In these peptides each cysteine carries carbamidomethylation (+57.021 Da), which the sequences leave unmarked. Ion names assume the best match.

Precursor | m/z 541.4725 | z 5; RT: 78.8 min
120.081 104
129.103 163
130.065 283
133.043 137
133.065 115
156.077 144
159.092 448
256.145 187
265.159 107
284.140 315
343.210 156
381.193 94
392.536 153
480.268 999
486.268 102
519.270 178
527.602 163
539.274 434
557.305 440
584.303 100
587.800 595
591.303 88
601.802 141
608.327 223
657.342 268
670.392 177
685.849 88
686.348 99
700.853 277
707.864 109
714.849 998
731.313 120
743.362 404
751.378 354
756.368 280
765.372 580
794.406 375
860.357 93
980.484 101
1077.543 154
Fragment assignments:
ion	m/z
y1	156.077
y4	480.268
y5	608.327
y6	794.406
y7	980.484
y8	1077.543
y8^2+	539.274
y9^2+	587.800
y12^2+	751.378
b4	486.268
b5	557.305
b6	670.392
b10^2+	601.802
b12^2+	714.849
b13^2+	765.372
y5-NH3	591.303
b13-H2O^2+	756.368
internal PW-CO	256.145
internal PW	284.140
internal PPW	381.193
imm. C(cam)	133.043
imm. W	159.092
Possible sequences:
- DTRLALCERSPETPPWWQPARH - confident, 99%
Modifications: only the fixed ones | Chemical formula: C119H179N37O34S | Mass error: +4.6 ppm | Intensity explained: 71% | Organism: Trichoplusia ni | Order not fixed by the main ion series: D1-L4, C7-S10, P11-E12, P19-R21

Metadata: Sample origin: Trichoplusia ni. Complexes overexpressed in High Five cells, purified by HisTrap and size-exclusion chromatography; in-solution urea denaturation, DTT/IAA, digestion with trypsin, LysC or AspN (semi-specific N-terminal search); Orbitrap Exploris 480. Proteolysis was carried out with Asp-N. The instrument in this experiment was Orbitrap Exploris 480; ions were fragmented by HCD.